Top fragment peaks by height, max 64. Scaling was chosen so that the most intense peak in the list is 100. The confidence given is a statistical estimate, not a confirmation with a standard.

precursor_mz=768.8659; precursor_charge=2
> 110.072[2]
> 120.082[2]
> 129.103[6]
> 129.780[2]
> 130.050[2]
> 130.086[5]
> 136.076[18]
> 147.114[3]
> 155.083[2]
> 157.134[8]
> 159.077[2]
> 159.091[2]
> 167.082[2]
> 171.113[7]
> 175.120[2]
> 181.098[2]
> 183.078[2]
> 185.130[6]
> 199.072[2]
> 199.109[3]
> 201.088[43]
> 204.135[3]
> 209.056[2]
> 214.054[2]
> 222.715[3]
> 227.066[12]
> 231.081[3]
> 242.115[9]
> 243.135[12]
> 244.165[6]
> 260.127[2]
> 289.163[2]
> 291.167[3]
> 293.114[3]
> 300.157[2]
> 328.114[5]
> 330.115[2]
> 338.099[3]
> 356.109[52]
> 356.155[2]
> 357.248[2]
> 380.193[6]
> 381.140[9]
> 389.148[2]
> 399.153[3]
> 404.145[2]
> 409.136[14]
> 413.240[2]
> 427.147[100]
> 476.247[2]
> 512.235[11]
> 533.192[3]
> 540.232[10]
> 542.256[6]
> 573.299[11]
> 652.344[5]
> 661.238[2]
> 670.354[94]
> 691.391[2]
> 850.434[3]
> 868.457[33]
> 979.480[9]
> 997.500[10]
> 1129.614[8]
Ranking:
#1 (-17.03)-QDEAIEPTPPGQSGK: confident, 99%
Mods: cyclisation to pyroglutamate on the N-terminus
Monoisotopic mass: 1535.7104 Da
Explained intensity: 82%
Backbone bonds with an ion: 11 of 14
From protein: 5'-nucleotidase (SMACR_07294, A0A8S8ZNS7)
Organism: Sordaria macrospora
Measured neutral mass: 1535.717 Da
Fragment annotation:
| m/z | ion |
|---|---|
| 129.103 | y1-H2O |
| 130.086 | y1-NH3 |
| 147.114 | y1 |
| 155.083 | internal-PG |
| 157.134 | internal-AI-CO |
| 171.113 | internal-PT-CO |
| 181.098 | internal-PT-H2O |
| 183.078 | internal-EA-H2O |
| 185.130 | internal-AI |
| 199.072 | a2 |
| 199.109 | internal-PT |
| 201.088 | internal-EA |
| 204.135 | y2 |
| 209.056 | b2-H2O |
| 227.066 | b2 |
| 243.135 | internal-IE |
| 291.167 | y3 |
| 328.114 | a3 |
| 338.099 | b3-H2O |
| 356.109 | b3 |
| 380.193 | internal-PPGQ |
| 399.153 | a4 |
| 409.136 | b4-H2O |
| 427.147 | b4 |
| 476.247 | y5 |
| 512.235 | a5 |
| 540.232 | b5 |
| 573.299 | y6 |
| 652.344 | y7-H2O |
| 670.354 | y7 |
| 868.457 | y9 |
| 979.480 | y10-H2O |
| 997.500 | y10 |

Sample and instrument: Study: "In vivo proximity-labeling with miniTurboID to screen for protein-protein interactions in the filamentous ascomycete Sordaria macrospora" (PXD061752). The material is from Sordaria macrospora. Recorded for this sample: material: mycelium, biotin affinity-enriched proteins; medium: Biomalt maize medium. Digestion of the proteins employed trypsin. MS used: Q Exactive HF. Fragment m/z values are singly charged equivalents where a charge could be assigned, and as recorded otherwise.